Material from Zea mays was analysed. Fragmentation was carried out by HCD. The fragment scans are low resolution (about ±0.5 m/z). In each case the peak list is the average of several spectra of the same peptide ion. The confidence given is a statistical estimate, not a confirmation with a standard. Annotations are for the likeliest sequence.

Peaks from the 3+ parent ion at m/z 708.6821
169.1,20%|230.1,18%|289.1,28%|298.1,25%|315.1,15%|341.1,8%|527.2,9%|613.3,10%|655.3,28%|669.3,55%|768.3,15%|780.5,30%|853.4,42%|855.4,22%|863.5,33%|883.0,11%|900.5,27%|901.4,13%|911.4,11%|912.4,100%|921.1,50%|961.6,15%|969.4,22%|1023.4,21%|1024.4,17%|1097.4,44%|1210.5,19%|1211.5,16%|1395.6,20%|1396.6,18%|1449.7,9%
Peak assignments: 289.1 is y_2, 669.3 is y_5, 853.4 is y_7, 863.5 is y_15(2+), 912.4 is y_16-H2O(2+) or y_16-NH3(2+), 921.1 is y_16(2+), 961.6 is y_17-H2O(2+), 1097.4 is y_9, 1210.5 is y_10, 1211.5 is y_10 13C, 1395.6 is y_12, 1396.6 is y_12 13C
Interpretation: AIVDTTQANLEDALHNENR (fairly confident, 90%)
Elemental formula: C87H142N28O34 | Calculated monoisotopic mass: 2123.0243 Da | Explained intensity: 57% | Order taken from the database: A1-V3, T5-Q7, A8-N9, E11-D12, A13-L14, H15-E17, N18-R19